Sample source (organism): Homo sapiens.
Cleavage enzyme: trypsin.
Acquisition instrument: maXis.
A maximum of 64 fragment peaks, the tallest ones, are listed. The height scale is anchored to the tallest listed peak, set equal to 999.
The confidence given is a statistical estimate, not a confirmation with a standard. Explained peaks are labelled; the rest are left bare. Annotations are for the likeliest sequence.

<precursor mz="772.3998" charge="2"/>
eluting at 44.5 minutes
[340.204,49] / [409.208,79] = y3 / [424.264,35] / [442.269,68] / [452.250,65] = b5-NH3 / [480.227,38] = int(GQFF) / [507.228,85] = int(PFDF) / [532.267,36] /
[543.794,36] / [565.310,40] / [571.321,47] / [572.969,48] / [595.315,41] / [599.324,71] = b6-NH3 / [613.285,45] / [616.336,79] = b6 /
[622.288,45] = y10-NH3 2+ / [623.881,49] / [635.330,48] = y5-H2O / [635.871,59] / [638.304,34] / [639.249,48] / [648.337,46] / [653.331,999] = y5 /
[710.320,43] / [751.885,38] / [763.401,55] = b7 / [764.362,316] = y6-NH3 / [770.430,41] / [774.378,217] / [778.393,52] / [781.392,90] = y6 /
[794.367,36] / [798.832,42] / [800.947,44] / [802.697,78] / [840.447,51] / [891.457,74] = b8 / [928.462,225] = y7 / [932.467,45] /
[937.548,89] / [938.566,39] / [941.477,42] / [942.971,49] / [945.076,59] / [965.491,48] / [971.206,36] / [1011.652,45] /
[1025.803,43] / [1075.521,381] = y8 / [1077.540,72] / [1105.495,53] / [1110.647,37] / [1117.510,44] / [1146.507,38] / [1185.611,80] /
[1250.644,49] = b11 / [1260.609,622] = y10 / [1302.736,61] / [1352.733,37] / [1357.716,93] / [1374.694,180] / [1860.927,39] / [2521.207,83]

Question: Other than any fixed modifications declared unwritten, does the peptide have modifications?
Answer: No modification to report.

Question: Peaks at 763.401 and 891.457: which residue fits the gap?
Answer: Observed difference: 128.056. Matching residue: glutamine (Q). Residue mass: 128.059.

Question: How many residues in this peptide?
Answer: 13 amino acid residues.

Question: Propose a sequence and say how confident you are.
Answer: GLLGQFFQPFDFK
Conf.: 99%
Also possible: none